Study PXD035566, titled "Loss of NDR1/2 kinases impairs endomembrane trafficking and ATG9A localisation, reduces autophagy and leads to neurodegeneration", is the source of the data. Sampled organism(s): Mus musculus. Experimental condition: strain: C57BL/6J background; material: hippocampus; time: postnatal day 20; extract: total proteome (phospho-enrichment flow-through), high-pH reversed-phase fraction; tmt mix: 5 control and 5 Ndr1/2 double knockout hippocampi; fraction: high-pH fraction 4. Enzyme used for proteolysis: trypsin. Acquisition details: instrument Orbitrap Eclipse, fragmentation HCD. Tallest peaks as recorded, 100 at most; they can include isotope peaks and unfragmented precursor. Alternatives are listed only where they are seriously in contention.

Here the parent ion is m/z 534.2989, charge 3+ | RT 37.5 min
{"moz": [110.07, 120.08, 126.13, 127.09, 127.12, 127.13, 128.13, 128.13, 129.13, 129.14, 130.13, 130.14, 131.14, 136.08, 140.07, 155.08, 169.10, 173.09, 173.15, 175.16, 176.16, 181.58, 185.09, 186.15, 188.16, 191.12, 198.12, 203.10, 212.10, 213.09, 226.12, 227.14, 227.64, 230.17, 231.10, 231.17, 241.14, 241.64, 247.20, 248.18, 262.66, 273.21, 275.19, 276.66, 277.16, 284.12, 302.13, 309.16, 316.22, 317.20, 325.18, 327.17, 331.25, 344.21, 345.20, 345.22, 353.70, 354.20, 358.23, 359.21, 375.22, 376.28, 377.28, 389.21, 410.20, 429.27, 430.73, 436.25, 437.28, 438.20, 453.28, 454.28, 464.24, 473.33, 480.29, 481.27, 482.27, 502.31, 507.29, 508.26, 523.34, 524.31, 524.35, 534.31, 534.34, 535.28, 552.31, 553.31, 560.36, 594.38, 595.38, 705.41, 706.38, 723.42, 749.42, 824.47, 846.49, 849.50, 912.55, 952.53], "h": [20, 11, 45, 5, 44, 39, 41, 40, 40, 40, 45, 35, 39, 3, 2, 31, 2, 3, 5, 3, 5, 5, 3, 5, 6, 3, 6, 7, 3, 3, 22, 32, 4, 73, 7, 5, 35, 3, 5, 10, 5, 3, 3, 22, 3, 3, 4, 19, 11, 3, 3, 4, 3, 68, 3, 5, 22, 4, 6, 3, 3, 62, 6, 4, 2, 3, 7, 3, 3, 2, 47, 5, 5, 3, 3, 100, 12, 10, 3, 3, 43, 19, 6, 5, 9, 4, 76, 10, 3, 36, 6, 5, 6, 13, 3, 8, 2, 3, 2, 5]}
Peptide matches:
#1 (+229.16)-NHAPGATEAFK(+229.16) (0.99)
Molecular formula: C66[13C]8H115N17[15N]2O20; Calculated mass: 1599.8775 Da; Error: -1.6 ppm; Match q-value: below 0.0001; From protein: DnaJ homolog subfamily B member 12 (Dnajb12, Q9QYI4)
Peak identities:
376.28	y1
523.34	y2
594.38	y3
723.42	y4
824.47	y5
952.53	y7
344.21	b1
481.27	b2
241.14	b2++
552.31	b3
276.66	b3++
325.18	b4++
706.38	b5
353.70	b5++
389.21	b6++
705.41	y4-H2O
464.24	b2-NH3
430.73	b7-H2O++
316.22	a1
453.28	a2
524.31	a3
127.09	int PG-CO
155.08	int PG
169.10	int AP
173.09	int AT
203.10	int TE-CO
213.09	int TE-H2O
226.12	int APG
231.10	int TE
284.12	int ATE-H2O
302.13	int ATE
327.17	int PGAT
110.07	imm. H
120.08	imm. F
230.17	whole tag
126.13	reporter
127.12	reporter
127.13	reporter
128.13	reporter
128.13	reporter
129.13	reporter
129.14	reporter
130.13	reporter
130.14	reporter
131.14	reporter
231.17	whole tag isotope
241.64	b2++ isotope
277.16	b3++ isotope
345.22	b1 isotope
354.20	b5++ isotope
377.28	y1 isotope
454.28	a2 isotope
482.27	b2 isotope
524.35	y2 isotope
553.31	b3 isotope
595.38	y3 isotope